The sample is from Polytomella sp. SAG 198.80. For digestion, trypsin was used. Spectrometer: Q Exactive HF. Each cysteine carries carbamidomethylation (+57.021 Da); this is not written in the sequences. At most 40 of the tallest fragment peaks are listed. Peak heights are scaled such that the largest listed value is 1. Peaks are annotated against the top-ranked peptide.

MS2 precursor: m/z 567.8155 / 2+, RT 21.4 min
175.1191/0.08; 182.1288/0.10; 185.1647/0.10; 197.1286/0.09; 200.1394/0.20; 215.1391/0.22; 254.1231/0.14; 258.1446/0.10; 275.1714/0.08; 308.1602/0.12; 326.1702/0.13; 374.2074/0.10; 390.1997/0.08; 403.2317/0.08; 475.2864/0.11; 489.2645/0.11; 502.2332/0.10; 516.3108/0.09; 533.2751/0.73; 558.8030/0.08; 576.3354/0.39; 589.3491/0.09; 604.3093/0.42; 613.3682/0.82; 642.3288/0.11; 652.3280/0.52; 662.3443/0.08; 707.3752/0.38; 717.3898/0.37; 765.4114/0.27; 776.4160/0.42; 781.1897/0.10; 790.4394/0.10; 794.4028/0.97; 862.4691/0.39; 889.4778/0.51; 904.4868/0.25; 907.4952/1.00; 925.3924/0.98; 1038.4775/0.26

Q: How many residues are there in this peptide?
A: Length: 10 residues.

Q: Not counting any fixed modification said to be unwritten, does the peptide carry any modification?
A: No reportable modification.

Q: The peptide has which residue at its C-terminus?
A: The residue is lysine (K).

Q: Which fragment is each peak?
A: [(275.17, "y2 +QK"), (475.29, "y4 +SL"), (576.34, "y5 +T"), (707.38, "y6 +M"), (794.40, "y7 +S"), (907.50, "y8 +L"), (258.14, "y2-NH3"), (889.48, "y8-H2O"), (642.33, "b6-H2O"), (200.14, "a2"), (558.80, "p-H2O(2+)")]

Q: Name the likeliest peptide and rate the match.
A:
1. QVLSMTSLQK, 99%

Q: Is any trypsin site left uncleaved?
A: No missed cleavages.

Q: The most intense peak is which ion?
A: The ion y8 gives the peak at m/z 907.4952; it corresponds to the last 8 residues (LSMTSLQK), charge 1+.

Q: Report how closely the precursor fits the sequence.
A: Expected m/z 567.8130; deviation +4.4 ppm.

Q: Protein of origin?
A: PCI domain-containing protein (PPAR00522_LOCUS13665, A0A7S0YIT4, Polytomella parva), residues 394 to 403.